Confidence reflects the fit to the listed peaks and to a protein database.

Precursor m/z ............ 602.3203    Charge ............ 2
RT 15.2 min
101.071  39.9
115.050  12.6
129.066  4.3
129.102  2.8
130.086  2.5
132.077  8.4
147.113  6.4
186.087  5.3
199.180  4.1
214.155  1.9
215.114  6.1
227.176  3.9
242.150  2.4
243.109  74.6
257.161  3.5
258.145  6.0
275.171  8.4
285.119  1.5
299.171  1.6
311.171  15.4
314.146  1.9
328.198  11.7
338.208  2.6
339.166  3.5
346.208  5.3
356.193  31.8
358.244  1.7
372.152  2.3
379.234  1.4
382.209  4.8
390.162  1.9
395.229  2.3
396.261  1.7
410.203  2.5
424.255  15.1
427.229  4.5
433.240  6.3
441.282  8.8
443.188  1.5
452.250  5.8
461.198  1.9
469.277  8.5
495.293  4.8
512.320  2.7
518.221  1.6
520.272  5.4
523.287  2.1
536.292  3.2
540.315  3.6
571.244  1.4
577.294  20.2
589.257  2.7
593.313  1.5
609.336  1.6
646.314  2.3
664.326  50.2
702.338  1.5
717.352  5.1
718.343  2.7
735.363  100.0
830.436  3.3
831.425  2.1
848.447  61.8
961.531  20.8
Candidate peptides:
1) GGQLLASGSSAQK (0.99)
Modifications: none; Molecular formula: C49H86N16O19; Mass error: +0.4 ppm; Cleavages seen: 11 of 12; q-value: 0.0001; Observed mass: 1202.626 Da; Order not fixed by the main ion series: none
Peak assignments:
101.071  39.9 imm Q
115.050  12.6 b2
129.066  4.3 unassigned
129.102  2.8 y1-H2O
130.086  2.5 y1-NH3
132.077  8.4 unassigned
147.113  6.4 y1
186.087  5.3 internal GQ
199.180  4.1 internal LL-CO
214.155  1.9 internal QL-CO
215.114  6.1 a3
227.176  3.9 internal LL
242.150  2.4 internal QL
243.109  74.6 b3
257.161  3.5 y2-H2O
258.145  6.0 y2-NH3
275.171  8.4 y2
285.119  1.5 unassigned
299.171  1.6 internal GQL
311.171  15.4 unassigned
314.146  1.9 unassigned
328.198  11.7 y3-H2O
338.208  2.6 unassigned
339.166  3.5 b4-NH3
346.208  5.3 y3
356.193  31.8 b4
358.244  1.7 unassigned
372.152  2.3 unassigned
379.234  1.4 unassigned
382.209  4.8 unassigned
390.162  1.9 unassigned
395.229  2.3 unassigned
396.261  1.7 unassigned
410.203  2.5 unassigned
424.255  15.1 unassigned
427.229  4.5 unassigned
433.240  6.3 y4
441.282  8.8 a5
443.188  1.5 unassigned
452.250  5.8 b5-NH3
461.198  1.9 unassigned
469.277  8.5 b5
495.293  4.8 unassigned
512.320  2.7 a6
518.221  1.6 unassigned
520.272  5.4 y5
523.287  2.1 b6-NH3
536.292  3.2 y11-H2O++
540.315  3.6 b6
571.244  1.4 unassigned
577.294  20.2 y6
589.257  2.7 unassigned
593.313  1.5 p-H2O++
609.336  1.6 b7-H2O
646.314  2.3 y7-H2O
664.326  50.2 y7
702.338  1.5 unassigned
717.352  5.1 y8-H2O
718.343  2.7 y8-NH3
735.363  100.0 y8
830.436  3.3 y9-H2O
831.425  2.1 y9-NH3
848.447  61.8 y9
961.531  20.8 y10

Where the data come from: For digestion, trypsin was used. Instrument: Orbitrap Exploris 480 (fragmentation by HCD).